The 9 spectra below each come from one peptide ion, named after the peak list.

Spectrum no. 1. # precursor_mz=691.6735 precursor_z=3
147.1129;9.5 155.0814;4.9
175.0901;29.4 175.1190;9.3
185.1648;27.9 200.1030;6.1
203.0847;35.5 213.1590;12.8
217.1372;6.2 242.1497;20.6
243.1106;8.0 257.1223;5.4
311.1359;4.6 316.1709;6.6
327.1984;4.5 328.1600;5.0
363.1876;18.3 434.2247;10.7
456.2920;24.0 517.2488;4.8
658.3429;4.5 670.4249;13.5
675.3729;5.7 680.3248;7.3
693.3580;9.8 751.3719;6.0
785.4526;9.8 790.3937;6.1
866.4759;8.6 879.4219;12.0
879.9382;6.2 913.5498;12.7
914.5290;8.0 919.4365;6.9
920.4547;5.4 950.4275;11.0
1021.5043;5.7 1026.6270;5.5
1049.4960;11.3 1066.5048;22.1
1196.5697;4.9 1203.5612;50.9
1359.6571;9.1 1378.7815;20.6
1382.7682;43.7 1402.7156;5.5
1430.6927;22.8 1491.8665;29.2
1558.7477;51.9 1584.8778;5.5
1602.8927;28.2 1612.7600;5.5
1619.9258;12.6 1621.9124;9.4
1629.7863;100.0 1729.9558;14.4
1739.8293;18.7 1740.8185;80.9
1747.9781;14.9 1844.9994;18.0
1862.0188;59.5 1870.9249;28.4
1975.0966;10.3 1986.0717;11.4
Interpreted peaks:
ion	m/z
y16	1629.79
y17-NH3	1740.82
y15	1558.75
y10	1203.56
b2	203.08
a2	175.09
y18	1870.92
y13	1430.69
y9	1066.50
internal IQ	242.15
y17-H2O	1739.83
y3	363.19
y17²⁺	879.42
y4	434.22
y1	147.11
y12	1359.66
y12²⁺	680.32
y8	919.44
b3	316.17
internal QA	200.10
y7	790.39
y14²⁺	751.37
y6	675.37
y16-NH3	1612.76
internal QAG	257.12
internal QAGA	328.16
y6-NH3	658.34
Best hit: AMIQAGAAGVHFEDQLASEK
Probability: 0.99
PTMs: none
Theoretical neutral mass: 2071.9997 Da
Explained intensity: 54%
Order taken from the database: A1-M2, G9-V10, Q15-L16, S18-E19

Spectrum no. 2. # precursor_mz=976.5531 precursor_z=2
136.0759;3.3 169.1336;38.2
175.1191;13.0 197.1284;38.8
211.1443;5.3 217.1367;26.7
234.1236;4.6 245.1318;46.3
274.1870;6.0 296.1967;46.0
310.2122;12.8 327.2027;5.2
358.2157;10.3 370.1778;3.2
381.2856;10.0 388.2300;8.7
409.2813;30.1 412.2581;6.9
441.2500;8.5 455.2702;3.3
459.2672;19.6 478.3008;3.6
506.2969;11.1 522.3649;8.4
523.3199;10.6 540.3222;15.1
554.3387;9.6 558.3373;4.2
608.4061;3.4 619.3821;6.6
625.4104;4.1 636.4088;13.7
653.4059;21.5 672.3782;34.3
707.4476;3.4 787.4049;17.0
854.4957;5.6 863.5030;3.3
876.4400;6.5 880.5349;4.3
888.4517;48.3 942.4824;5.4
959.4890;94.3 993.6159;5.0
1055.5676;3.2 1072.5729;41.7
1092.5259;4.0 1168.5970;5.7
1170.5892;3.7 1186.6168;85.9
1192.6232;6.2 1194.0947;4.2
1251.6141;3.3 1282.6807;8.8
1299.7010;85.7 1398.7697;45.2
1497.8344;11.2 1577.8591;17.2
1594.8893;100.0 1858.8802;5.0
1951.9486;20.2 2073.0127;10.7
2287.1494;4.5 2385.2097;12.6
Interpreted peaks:
ion	m/z
y15	1594.89
y9	959.49
y11	1186.62
y12	1299.70
y8	888.45
b2	245.13
internal PVV	296.20
y13	1398.77
y10	1072.57
internal PV	197.13
internal PV-CO	169.13
y6	672.38
internal LPVV	409.28
a2	217.14
b6	653.41
y4	459.27
y15-NH3	1577.86
y7	787.40
internal PVVLNL	636.41
y1	175.12
internal LPV	310.21
y14	1497.83
internal PVVLN	523.32
b3	358.22
b5	554.34
y12-NH3	1282.68
y3	388.23
internal MLPV	441.25
internal LNLA	412.26
y2	274.19
y11-H2O	1168.60
y16²⁺	854.50
internal LP	211.14
internal VLN	327.20
b9	993.62
b8	880.53
y5	558.34
a6	625.41
b4	455.27
b8-NH3	863.50
Best hit: LMLPVVLNLATDNVANVR
Probability: 0.99
PTMs: none
Theoretical neutral mass: 1951.0925 Da
Explained intensity: 86%
Order taken from the database: L1-M2

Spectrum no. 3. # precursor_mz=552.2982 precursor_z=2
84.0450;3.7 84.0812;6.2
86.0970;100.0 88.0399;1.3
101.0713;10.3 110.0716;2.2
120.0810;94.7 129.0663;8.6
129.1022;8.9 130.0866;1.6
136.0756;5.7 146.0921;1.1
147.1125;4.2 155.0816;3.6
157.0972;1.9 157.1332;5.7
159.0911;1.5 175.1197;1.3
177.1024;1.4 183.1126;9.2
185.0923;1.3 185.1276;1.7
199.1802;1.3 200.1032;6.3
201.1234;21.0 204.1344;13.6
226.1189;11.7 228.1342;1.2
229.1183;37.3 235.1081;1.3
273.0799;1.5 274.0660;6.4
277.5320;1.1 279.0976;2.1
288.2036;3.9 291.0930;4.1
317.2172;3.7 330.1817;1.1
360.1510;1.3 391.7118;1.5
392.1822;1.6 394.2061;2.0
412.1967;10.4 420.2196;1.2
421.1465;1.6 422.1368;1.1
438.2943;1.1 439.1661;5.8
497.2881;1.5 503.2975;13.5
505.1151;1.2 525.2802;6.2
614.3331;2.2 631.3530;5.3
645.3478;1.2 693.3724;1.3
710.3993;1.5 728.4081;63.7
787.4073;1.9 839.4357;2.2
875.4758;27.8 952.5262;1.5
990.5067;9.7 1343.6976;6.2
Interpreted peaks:
ion	m/z
L/I immonium	86.10
F immonium	120.08
y6	728.41
b2	229.12
y7	875.48
a2	201.12
y2	204.13
y4	503.30
internal PQ	226.12
internal PQW	412.20
Q immonium	101.07
y8	990.51
y1-H2O	129.10
K-NH3 immonium	84.08
internal PQWL	525.28
y5	631.35
y1	147.11
y3	317.22
Q-NH3 immonium	84.05
y5-NH3	614.33
y1-NH3	130.09
W immonium	159.09
D immonium	88.04
Best hit: IDFPQWLGK
Probability: 0.99
PTMs: none
Theoretical neutral mass: 1102.5811 Da
Explained intensity: 81%
Order taken from the database: none

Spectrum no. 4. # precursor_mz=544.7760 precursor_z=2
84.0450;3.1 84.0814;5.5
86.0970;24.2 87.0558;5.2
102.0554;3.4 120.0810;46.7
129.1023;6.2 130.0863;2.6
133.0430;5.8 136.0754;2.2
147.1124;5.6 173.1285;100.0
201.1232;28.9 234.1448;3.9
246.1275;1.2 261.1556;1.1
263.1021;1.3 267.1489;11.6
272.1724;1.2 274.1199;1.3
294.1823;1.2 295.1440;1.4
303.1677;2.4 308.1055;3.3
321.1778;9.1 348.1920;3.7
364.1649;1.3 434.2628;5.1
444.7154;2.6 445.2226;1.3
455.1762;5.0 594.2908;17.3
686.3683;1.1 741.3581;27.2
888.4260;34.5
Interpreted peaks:
ion	m/z
a2	173.13
F immonium	120.08
y7	888.43
b2	201.12
y6	741.36
L/I immonium	86.10
y5	594.29
internal FF-CO	267.15
y3	321.18
y1-H2O	129.10
C(cam) immonium	133.04
y1	147.11
K-NH3 immonium	84.08
y4	434.26
internal FFC[+57.0215]	455.18
y2	234.14
b3	348.19
internal FC[+57.0215]	308.11
y7²⁺	444.72
y1-NH3	130.09
y3-H2O	303.17
internal FF	295.14
internal C[+57.0215]L	274.12
internal C[+57.0215]L-CO	246.13
Best hit: SLFFC[+57.0215]LSSK
Probability: 0.99
PTMs: carbamidomethylation on C5
Theoretical neutral mass: 1087.5372 Da
Explained intensity: 94%
Order taken from the database: S1-L2

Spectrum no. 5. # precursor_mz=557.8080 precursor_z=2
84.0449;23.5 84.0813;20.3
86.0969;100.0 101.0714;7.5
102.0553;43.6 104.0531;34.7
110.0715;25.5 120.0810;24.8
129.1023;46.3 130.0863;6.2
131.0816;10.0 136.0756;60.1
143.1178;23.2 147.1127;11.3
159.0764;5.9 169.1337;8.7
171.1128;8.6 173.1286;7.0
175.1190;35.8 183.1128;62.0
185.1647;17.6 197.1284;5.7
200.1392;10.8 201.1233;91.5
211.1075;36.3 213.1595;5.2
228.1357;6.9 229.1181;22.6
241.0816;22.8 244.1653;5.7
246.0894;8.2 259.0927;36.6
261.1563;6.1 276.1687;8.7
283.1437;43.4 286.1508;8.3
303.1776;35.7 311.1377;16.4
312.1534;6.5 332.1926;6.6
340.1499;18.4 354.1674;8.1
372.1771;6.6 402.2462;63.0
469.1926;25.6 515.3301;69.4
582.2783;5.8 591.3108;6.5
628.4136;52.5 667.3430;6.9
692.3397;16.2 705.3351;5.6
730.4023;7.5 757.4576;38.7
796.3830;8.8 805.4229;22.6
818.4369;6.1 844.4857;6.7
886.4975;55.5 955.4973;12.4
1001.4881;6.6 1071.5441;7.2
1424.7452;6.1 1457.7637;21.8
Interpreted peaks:
ion	m/z
L/I immonium	86.10
a2	201.12
y4	515.33
y3	402.25
y7	886.50
y5	628.41
a1	102.06
y6	757.46
internal EE	259.09
b2-H2O	211.11
y1	175.12
y2	303.18
b4-H2O	469.19
E-H2O immonium	84.04
internal EE-H2O	241.08
b2	229.12
b3-H2O	340.15
internal LV-CO	185.16
internal VQ-CO	200.14
y2-NH3	286.15
internal EEL-H2O	354.17
Q immonium	101.07
internal VQ	228.14
internal EEL	372.18
b5-H2O	582.28
internal LV	213.16
Best hit: EVEELLVQR
Probability: 0.99
PTMs: none
Theoretical neutral mass: 1113.6030 Da
Explained intensity: 58%
Order taken from the database: E1-V2

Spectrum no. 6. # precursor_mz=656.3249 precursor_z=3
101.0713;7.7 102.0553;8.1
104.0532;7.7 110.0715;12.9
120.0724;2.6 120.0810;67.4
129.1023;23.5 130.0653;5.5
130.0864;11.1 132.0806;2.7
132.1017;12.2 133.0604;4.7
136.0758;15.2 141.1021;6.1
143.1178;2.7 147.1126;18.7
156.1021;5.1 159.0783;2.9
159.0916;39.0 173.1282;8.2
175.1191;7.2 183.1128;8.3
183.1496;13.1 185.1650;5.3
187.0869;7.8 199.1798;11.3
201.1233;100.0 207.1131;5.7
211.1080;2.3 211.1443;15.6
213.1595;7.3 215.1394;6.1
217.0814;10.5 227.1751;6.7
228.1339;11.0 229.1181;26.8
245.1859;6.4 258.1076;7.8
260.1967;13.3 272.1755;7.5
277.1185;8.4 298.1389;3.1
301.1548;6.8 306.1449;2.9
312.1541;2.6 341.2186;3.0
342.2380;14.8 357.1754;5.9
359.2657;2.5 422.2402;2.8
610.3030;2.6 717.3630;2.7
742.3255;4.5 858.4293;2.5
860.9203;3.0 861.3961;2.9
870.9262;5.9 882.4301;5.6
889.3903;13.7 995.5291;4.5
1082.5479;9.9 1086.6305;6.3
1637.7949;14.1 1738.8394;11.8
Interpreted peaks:
ion	m/z
a2	201.12
F immonium	120.08
b2	229.12
y1-H2O	129.10
y1	147.11
y3-NH3	342.24
y14	1637.79
y2	260.20
H immonium	110.07
y15	1738.84
y1-NH3	130.09
y9	1082.55
internal FE	277.12
E immonium	102.06
internal VL	213.16
internal LT	215.14
y7	882.43
internal VL-CO	185.17
y8	995.53
y15-H2O²⁺	860.92
internal TGF	306.14
y12²⁺	717.36
y10²⁺	610.30
b3-H2O	312.15
y3	359.27
b2-H2O	211.11
Best hit: DLTGFVDHSLSC[+57.0215]FEVLK
Probability: 0.99
PTMs: carbamidomethylation on C12
Theoretical neutral mass: 1965.9506 Da
Explained intensity: 57%
Order taken from the database: D1-L2, G4-F5, V6-D7, S11-E14

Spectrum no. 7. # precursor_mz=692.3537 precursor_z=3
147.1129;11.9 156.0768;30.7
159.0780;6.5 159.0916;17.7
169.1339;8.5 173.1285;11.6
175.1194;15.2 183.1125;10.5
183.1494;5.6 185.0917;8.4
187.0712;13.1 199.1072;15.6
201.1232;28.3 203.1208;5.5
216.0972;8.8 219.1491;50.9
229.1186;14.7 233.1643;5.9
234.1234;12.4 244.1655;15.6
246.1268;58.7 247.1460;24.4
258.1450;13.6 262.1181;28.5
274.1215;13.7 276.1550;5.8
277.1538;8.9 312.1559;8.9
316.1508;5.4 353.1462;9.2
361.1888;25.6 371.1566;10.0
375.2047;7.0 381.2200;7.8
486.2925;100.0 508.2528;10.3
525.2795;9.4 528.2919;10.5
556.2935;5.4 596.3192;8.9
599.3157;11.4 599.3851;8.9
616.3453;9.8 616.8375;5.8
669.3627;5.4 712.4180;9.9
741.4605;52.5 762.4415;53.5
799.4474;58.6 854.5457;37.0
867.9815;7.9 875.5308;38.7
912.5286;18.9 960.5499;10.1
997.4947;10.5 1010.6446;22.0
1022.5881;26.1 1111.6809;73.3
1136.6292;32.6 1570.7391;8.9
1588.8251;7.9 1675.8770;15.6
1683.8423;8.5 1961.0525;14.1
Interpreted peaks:
ion	m/z
y7	799.45
y8	912.53
y2	244.17
b2	187.07
y1	147.11
y4	528.29
b4-H2O	371.16
y6	712.42
y3	381.22
a2	159.08
Best hit: ADTTVDLSSC[+57.0215]LLSLAFHPK
Probability: 0.90
PTMs: carbamidomethylation on C10
Theoretical neutral mass: 2074.0405 Da
Explained intensity: 13%
Order taken from the database: A1-D2, T3-L11, L14-A15

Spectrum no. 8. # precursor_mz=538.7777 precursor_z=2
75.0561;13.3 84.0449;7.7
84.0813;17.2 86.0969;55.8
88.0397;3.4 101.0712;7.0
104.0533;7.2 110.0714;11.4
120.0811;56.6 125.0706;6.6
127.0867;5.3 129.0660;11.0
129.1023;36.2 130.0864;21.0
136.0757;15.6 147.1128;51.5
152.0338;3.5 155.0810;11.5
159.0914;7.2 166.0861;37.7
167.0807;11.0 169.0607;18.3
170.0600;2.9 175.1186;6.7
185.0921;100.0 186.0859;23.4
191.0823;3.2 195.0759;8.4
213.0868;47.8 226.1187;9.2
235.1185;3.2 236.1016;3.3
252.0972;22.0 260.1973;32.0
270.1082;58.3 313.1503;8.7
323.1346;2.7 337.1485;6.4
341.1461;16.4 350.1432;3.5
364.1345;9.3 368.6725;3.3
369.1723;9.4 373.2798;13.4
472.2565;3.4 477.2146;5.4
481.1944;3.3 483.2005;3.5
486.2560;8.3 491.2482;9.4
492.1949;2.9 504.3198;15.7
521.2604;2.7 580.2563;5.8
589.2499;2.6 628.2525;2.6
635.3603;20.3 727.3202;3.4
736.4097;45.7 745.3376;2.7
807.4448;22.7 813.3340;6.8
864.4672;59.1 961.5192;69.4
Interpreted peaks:
ion	m/z
a2	185.09
y9	961.52
y8	864.47
b3	270.11
L/I immonium	86.10
y1	147.11
b2	213.09
y6	736.41
y1-H2O	129.10
y2	260.20
y7	807.44
b3-H2O	252.10
y1-NH3	130.09
y5	635.36
K-NH3 immonium	84.08
b4	341.15
y4	504.32
y3	373.28
internal PG	155.08
internal GA	129.07
internal TMM	364.13
internal PGA	226.12
a4	313.15
b2-H2O	195.08
M immonium	104.05
internal GA-CO	101.07
internal PG-CO	127.09
a1	88.04
y9-H2O²⁺	472.26
b4-H2O	323.13
internal PGATMM	589.25
Best hit: DPGATMMLLK
Probability: 0.99
PTMs: none
Theoretical neutral mass: 1075.5406 Da
Explained intensity: 72%
Order taken from the database: none

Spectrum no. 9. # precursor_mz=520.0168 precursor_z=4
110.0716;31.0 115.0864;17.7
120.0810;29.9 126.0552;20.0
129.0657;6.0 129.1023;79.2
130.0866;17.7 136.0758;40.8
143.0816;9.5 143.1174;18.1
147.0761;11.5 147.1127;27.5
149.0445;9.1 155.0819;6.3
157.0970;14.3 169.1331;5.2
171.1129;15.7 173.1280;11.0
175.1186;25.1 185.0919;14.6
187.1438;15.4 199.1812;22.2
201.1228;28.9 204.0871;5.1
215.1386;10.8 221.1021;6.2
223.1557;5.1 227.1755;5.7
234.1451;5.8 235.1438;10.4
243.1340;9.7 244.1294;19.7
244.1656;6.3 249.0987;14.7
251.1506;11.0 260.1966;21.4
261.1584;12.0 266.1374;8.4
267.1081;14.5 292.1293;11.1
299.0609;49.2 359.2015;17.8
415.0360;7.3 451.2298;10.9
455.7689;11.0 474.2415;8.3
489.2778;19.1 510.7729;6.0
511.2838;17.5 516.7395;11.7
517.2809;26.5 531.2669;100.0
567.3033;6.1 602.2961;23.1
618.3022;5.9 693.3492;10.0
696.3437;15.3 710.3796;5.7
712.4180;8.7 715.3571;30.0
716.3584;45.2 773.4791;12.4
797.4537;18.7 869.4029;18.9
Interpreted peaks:
ion	m/z
H immonium	110.07
F immonium	120.08
y1	175.12
y3	359.20
y6	696.34
b2	251.15
b4	451.23
b6	693.35
y5	567.30
b11-H2O²⁺	618.30
a2	223.16
Best hit: IHEALEQVDAFKEAHPSR
Probability: 0.90
PTMs: none
Theoretical neutral mass: 2076.0389 Da
Explained intensity: 15%
Order taken from the database: I1-H2, E3-A4, L5-E6, Q7-K12, A14-H15, P16-S17

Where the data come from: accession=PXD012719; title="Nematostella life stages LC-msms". The biological material was derived from Nematostella vectensis. The sample was digested using trypsin. Analysis was carried out on Q Exactive. The peak lists were processed by MaxQuant, which moves fragments of known charge to their 1+ m/z.